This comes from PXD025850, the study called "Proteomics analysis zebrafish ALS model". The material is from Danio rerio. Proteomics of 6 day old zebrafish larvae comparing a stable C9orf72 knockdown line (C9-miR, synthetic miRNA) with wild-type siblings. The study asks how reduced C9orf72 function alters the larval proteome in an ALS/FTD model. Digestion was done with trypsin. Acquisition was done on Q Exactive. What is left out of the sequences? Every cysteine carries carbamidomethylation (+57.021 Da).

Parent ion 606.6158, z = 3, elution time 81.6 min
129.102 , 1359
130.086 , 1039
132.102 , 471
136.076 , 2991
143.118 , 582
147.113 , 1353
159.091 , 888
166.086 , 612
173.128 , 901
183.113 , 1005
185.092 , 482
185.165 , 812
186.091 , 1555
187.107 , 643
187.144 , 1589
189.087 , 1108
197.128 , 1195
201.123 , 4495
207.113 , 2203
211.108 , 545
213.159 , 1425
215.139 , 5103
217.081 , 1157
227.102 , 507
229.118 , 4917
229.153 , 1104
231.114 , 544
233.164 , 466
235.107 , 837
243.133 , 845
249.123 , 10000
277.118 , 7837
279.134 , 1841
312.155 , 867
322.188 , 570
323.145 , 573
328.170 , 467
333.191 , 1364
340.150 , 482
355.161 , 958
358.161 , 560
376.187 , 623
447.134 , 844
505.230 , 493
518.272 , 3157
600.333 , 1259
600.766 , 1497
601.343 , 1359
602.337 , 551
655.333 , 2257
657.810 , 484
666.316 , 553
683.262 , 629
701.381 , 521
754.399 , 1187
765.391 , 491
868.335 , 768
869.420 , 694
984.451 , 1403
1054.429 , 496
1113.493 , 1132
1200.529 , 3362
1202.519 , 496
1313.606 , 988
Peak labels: {"y1": 147.11, "y2": 333.19, "y4": 518.27, "y5": 655.33, "y5++": 328.17, "y6": 754.40, "y7": 869.42, "y8": 984.45, "y9": 1113.49, "y10": 1200.53, "y10++": 600.77, "y11": 1313.61, "b2": 277.12, "b3": 376.19, "b4": 505.23, "y1-H2O": 129.10, "y1-NH3": 130.09, "a2": 249.12, "IS-CO internal": 173.13, "IS-H2O internal": 183.11, "SE-CO internal": 189.09, "IS internal": 201.12, "EV-H2O internal": 211.11, "EI-CO internal": 215.14, "SE internal": 217.08, "EV internal": 229.12, "EI internal": 243.13, "HGQ internal": 323.15, "EVE-H2O internal": 340.15, "EVE internal": 358.16, "SEDD internal": 447.13, "W immonium": 159.09}
Likeliest peptide: FEVEISEDDVHGQWK (0.99)
Modifications: none | Elemental formula: C81H116N20O28 | Explained intensity: 68% | Bond coverage: 12 of 14 | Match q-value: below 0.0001 | Observed mass: 1816.826 Da | Order not shown by the fragments: F1-E2, G12-Q13